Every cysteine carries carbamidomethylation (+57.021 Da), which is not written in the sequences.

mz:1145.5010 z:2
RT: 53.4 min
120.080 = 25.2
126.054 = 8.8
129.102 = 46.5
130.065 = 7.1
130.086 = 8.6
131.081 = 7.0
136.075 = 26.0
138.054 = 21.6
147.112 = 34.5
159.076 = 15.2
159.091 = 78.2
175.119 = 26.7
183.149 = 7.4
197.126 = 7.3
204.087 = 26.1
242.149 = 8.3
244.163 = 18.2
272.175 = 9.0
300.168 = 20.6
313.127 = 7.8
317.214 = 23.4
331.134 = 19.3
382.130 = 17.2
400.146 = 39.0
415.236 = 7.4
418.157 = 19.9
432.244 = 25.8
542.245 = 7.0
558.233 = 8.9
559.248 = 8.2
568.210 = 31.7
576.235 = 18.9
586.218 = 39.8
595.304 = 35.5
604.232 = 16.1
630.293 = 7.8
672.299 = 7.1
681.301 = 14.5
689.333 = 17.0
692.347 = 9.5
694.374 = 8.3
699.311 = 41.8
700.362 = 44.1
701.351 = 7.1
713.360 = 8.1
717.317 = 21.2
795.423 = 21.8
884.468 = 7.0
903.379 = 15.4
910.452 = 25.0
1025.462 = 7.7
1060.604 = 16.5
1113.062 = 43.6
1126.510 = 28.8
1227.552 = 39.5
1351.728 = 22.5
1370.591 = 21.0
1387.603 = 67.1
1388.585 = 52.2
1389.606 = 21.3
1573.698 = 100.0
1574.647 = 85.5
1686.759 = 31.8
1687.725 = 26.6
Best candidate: SADGSWLWCTTDDTVYDAVK
ID confidence: almost certain
Alternatives: none close
Cleavages seen: 15 of 19; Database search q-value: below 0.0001; Order not fixed by the main ion series: S1-A2, D3-S5, A18-V19
Fragment assignments: {"129.102": "y1-18", "130.086": "y1-17", "131.081": "a2", "136.075": "Y immonium", "147.112": "y1", "159.076": "b2", "159.091": "W immonium", "272.175": "internal WL-28", "300.168": "internal WL", "317.214": "y3", "400.146": "b5-18", "418.157": "b5", "432.244": "y4", "576.235": "a6", "586.218": "b6-18", "595.304": "y5", "604.232": "b6", "694.374": "y6", "699.311": "b7-18", "717.317": "b7", "795.423": "y7", "903.379": "b8", "910.452": "y8", "1025.462": "y9", "1126.510": "y10", "1227.552": "y11", "1370.591": "y12-17", "1387.603": "y12", "1573.698": "y13", "1686.759": "y14"}

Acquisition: Sample origin: Arabidopsis thaliana. Recorded for this sample: strain: Col-0; material: seedling nuclei; time: 15-day-old seedlings; medium: MS medium with 1% sucrose; extract: nuclear protein extract. For digestion, trypsin was used. The mass spectrometer was Q Exactive Plus.